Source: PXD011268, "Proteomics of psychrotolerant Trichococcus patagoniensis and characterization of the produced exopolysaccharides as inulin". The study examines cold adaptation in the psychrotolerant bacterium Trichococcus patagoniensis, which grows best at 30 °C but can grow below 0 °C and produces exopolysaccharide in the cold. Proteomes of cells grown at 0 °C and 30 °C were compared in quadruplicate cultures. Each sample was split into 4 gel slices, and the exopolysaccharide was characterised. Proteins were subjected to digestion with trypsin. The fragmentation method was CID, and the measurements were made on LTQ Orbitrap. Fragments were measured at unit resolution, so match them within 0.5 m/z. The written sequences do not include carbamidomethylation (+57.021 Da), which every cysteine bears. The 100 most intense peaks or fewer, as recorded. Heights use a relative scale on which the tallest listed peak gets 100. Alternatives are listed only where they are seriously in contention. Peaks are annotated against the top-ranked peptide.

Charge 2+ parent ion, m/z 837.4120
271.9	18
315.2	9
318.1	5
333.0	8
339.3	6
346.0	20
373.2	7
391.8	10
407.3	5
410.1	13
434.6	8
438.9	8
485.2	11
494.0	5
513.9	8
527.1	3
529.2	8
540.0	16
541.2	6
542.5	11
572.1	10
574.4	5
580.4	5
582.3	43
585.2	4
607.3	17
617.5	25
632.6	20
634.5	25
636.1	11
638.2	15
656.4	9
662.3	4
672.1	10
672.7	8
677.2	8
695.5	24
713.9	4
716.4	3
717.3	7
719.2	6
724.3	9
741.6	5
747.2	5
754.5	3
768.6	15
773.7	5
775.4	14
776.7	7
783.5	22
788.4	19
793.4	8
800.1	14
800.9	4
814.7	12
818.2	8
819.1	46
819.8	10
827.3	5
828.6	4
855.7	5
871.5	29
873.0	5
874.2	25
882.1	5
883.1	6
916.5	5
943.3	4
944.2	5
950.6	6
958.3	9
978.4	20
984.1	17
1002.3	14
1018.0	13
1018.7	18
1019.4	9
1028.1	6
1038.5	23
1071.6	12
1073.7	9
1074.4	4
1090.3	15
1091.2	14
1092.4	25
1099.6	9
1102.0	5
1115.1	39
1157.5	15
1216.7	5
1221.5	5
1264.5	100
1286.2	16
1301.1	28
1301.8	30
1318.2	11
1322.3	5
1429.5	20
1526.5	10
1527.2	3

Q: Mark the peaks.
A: y7 (874.2) | y8 +Q (1002.3) | y9 +L (1115.1) | y10 +W (1301.8) | b5 (672.1) | b6 +Q (800.1) | b8 +VE (1028.1) | b10 +EE (1286.2) | b7-NH3 (882.1) | b6 isotope (800.9)

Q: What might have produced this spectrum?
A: DQEWLQVEEEQLK
Estimated probability: 0.98

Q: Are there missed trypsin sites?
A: None present.

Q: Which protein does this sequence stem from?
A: Type IV pilus assembly protein PilN (C8U37_102110, A0A2T5IQA3), residues 48 to 60.

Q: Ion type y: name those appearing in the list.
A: y7, y8, y9 and y10.